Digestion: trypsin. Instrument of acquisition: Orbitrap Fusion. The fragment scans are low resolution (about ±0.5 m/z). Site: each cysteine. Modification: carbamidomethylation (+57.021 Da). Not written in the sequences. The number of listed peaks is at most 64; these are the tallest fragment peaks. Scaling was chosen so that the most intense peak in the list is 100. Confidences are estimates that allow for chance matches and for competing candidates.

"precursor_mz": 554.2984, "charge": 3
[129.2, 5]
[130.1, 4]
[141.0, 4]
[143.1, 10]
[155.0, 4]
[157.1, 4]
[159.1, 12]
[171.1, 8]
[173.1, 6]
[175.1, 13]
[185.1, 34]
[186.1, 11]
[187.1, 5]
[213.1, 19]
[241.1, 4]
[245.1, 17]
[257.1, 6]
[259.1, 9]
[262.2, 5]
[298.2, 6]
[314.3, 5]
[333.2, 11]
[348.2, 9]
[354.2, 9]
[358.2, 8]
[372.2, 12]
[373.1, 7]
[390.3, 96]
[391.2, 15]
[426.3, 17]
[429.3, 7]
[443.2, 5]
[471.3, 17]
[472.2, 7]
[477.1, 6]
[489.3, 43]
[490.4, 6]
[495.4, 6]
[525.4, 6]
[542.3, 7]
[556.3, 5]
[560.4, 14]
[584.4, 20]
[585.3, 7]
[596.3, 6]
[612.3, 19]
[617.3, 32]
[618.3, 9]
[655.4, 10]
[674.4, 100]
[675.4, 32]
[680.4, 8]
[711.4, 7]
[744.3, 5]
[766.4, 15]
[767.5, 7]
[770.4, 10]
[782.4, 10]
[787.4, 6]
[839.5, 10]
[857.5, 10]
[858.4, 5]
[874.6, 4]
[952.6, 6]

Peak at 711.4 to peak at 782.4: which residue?
They sit 71.0 apart, and that matches alanine (A) (residue mass 71.0).

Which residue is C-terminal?
K, lysine.

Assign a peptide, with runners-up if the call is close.
RVGLWPGLADTFGSGK
ID confidence: near certain, 99%

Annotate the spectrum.
b3²⁺ at 157.1 | immonium W at 159.1 | y4 at 348.2 | b4 at 426.3 | y5 at 495.4 | y11²⁺ at 525.4 | y6 at 596.3 | b5 at 612.3 | y13²⁺ at 674.4 | y7 at 711.4 | b7 at 766.4 | b7 M+1 at 767.5 | y8 at 782.4 | y10 at 952.6

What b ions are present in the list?
b3, b4, b5 and b7.